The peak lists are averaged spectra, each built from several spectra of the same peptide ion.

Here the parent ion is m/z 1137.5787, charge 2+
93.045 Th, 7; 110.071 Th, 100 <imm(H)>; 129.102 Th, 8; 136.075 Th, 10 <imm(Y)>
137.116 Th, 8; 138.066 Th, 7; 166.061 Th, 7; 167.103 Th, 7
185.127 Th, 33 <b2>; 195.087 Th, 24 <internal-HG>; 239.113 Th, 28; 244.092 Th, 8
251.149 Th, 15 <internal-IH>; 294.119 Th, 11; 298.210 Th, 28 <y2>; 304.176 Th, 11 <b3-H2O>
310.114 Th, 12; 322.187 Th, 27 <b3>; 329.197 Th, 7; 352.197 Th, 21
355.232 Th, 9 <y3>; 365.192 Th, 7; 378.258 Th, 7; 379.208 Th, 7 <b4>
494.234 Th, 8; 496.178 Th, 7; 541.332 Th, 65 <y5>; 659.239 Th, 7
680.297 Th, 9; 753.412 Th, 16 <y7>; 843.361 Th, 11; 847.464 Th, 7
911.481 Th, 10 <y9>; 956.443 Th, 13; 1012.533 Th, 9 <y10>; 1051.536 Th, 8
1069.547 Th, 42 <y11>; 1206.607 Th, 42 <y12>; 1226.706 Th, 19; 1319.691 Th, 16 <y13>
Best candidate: LAHGNGEYLIHGTSAPDSVGLR(+10.01) 99%
Formula: C92[13C]6H154N26[15N]4O32
Calculated monoisotopic mass: 2273.1428 Da
Matched intensity: 66%
Backbone bonds with an ion: 12 of 21
Protein: Probable L,D-transpeptidase YnhG (ynhG, P76193)
Residues: 183-204
Protein's organism: Escherichia coli

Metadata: Material from Escherichia coli was analysed. Acquired with HCD fragmentation.